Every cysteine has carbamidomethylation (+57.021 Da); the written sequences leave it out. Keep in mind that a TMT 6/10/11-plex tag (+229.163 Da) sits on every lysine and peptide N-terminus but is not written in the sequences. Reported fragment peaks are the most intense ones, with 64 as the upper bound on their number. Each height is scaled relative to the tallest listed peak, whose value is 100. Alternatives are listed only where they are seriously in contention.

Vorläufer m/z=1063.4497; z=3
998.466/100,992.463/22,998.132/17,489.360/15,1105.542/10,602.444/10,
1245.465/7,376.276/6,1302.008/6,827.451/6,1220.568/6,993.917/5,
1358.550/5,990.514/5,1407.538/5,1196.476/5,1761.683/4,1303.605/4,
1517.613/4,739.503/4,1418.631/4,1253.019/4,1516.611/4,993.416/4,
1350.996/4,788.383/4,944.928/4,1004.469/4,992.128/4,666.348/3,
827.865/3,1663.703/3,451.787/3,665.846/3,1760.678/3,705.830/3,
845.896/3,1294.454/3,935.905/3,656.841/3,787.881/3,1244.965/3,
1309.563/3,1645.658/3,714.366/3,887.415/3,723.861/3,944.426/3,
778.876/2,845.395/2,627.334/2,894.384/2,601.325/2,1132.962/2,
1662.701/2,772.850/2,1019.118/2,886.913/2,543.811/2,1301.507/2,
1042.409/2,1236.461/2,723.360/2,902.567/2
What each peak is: 376.276 is y1; 489.360 is y2; 602.444 is y3; 739.503 is y4; 902.567 is y5; 451.787 is y5^2+; 894.384 is y12^2+; 1042.409 is y14^2+; 627.334 is b3; 714.366 is b4; 827.451 is b5; 990.514 is b6; 1105.542 is b7; 1220.568 is b8; 1516.611 is b10; 1645.658 is b11; 1760.678 is b12; 543.811 is y7-98^2+; 601.325 is y8-98^2+; 665.846 is y9-98^2+; 705.830 is y9-18^2+; 723.360 is y10-98^2+; 787.881 is y11-98^2+; 827.865 is y11-18^2+; 845.395 is y12-98^2+; 935.905 is y13-98^2+; 993.416 is y14-98^2+; 1303.605 is b9-98; 1418.631 is b10-98; 1662.701 is b12-98; 1244.965 is b18-98^2+; 1301.507 is b19-98^2+; 666.348 is y9-98^2+ iso1; 723.861 is y10-98^2+ iso1; 788.383 is y11-98^2+ iso1; 845.896 is y12-98^2+ iso1; 993.917 is y14-98^2+ iso1; 1245.465 is b18-98^2+ iso1; 1517.613 is b10 iso1; 1663.703 is b12-98 iso1; 1761.683 is b12 iso1
Proposed peptide: SFYSIYDDT(+79.97)DEDEDS(+79.97)DYHILK, 99%
Formula: C129[13C]8H198N26[15N]2O55P2 | Calculated mass: 3187.3242 Da | Matched intensity: 45% | Bonds covered: 15 of 20 | Organism: Plasmodium falciparum

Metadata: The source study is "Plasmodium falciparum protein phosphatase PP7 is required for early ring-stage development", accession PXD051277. This sample is of Plasmodium falciparum 3D7 origin. Experimental condition: strain: 3D7 DiCre PP7-HA:loxP; material: schizonts (saponin-lysed parasite pellet); medium: RPMI 1640 with Albumax II in human erythrocytes; extract: SMOAC phosphopeptide enrichment, basic reversed-phase fractionation; tmt channels: vehicle (DMSO) vs rapamycin-induced PP7 disruption, 5 each; fraction: fraction 4. Protease: trypsin. Instrument and fragmentation method: Orbitrap Eclipse, CID.